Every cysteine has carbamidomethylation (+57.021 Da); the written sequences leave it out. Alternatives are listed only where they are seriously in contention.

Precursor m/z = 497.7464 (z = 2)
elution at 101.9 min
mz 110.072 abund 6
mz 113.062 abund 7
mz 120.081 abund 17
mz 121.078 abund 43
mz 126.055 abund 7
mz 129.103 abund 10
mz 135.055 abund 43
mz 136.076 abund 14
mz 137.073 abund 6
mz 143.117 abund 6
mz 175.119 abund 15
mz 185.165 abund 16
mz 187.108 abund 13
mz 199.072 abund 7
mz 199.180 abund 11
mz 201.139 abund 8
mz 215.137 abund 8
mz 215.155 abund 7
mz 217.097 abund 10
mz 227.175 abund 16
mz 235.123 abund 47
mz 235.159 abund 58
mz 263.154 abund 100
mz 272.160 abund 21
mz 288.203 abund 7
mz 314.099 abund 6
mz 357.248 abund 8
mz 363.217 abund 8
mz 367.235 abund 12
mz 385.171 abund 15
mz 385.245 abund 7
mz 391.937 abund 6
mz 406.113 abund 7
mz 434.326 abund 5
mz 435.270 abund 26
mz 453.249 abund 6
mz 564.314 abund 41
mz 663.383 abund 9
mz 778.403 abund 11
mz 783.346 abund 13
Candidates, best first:
1. ESDVEFLR, 99%
Mods: none | Theoretical neutral mass: 993.4767 Da | Precursor mass error: +1.5 ppm | Matched intensity: 20% | Source protein: LysM domain-containing protein (PHYPA_008345, A0A2K1KDW3) | Species: Physcomitrium patens | Order taken from the database: E1-S2
Labelled peaks:
564.314	y4
435.270	y3
120.081	immonium F
175.119	y1
778.403	y6
663.383	y5
288.203	y2
199.072	b2-H2O
314.099	b3-H2O

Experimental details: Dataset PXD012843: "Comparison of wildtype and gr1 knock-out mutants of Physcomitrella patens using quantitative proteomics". The analysed material came from Physcomitrium patens. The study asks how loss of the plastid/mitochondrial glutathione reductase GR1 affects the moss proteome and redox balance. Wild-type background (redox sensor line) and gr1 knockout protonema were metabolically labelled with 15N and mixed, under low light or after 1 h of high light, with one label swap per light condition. Sample conditions: material: protonema; treatment: high light; time: 1 h; mixed genotypes: wild type background (plastid roGFP2 sensor line) and gr1 knockout. The peptides come from proteins digested with trypsin. These are HCD spectra acquired on Q Exactive.